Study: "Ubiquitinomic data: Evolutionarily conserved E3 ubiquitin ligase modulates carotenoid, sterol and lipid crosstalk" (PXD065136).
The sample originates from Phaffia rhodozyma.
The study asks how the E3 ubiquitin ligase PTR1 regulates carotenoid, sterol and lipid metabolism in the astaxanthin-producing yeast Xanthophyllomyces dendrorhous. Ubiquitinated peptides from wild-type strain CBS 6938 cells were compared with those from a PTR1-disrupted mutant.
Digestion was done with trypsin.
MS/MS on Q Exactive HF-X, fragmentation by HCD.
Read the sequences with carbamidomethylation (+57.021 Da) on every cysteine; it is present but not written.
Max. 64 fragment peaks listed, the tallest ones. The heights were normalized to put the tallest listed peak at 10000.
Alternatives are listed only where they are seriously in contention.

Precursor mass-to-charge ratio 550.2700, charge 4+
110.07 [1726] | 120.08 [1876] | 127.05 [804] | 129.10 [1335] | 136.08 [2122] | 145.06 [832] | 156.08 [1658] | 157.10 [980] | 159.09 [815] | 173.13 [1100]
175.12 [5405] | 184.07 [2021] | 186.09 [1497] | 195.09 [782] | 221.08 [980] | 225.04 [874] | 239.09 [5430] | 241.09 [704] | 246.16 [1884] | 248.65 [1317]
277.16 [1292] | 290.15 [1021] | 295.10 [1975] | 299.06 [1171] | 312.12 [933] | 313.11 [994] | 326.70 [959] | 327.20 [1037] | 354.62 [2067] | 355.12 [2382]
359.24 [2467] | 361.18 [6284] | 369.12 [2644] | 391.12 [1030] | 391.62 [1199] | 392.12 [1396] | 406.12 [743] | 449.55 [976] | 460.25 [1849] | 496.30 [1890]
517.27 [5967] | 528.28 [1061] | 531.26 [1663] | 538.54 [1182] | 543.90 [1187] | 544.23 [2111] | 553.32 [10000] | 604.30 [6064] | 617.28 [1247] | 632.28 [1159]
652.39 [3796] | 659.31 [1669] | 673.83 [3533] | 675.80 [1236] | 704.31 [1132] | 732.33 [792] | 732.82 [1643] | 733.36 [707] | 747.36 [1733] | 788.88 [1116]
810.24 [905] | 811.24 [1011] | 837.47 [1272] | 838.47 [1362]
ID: LSGK[+114.0429]HETGHIGDFTSGVADR, probability 0.90
Chemical formula: C92H144N30O33
Calculated mass: 2197.0512 Da
Order not shown by the fragments: L1-H9, I10-D12
Peak labels: 361.18: y3, 604.30: y6, 517.27: y5, 175.12: y1, 673.83: b12^2, 120.08: imm. F, 460.25: y4, 747.36: b13^2, 110.07: imm. H, 531.26: b9^2, 788.88: b14-18^2, 173.13: a2, 290.15: y2, 449.55: b12^3, 733.36: p^3